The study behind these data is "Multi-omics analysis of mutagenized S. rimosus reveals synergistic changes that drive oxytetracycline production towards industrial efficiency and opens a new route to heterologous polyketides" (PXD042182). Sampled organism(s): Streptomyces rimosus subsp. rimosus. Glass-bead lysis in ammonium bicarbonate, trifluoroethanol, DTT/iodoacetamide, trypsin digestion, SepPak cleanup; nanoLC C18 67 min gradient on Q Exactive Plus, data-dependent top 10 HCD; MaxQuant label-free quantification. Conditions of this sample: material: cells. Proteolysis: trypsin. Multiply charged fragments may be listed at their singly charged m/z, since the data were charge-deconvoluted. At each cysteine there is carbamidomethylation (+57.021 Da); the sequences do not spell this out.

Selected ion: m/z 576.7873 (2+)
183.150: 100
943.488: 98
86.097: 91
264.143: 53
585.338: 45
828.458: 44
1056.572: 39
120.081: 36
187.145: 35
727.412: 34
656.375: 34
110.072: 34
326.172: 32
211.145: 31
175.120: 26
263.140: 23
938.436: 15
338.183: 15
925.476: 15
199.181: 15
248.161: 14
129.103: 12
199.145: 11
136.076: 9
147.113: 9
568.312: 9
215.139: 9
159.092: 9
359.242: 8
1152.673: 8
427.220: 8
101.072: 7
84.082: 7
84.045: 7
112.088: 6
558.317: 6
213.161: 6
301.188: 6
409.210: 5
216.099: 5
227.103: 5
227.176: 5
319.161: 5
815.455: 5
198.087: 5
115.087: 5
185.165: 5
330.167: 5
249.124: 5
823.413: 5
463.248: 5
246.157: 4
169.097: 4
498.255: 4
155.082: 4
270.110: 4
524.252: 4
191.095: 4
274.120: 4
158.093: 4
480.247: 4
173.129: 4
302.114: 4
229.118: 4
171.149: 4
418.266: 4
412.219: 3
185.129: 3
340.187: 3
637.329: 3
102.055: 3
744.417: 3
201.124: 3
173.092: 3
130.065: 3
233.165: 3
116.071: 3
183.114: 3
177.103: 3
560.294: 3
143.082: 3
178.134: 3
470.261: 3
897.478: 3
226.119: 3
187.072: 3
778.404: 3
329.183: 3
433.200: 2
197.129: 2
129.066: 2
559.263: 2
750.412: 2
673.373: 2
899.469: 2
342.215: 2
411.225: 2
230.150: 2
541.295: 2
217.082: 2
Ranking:
1) TLDWLADYR (99%)
Mods: none | Calculated monoisotopic mass: 1151.5611 Da | Precursor error: -0.9 ppm | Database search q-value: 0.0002 | Protein's organism: Streptomyces rimosus | Observed mass: 1151.560 Da | Stretches of unproven order: T1-L2, A6-D7
Assignments: 86.097 imm L/I, 187.145 a2, 175.120 y1, 938.436 y7, 338.183 y2, 136.076 imm Y, 215.139 b2, 159.092 imm W, 112.088 imm R-NH3, 330.167 b3, 823.413 y6, 524.252 y4, 158.093 y1-NH3, 637.329 y5, 197.129 b2-H2O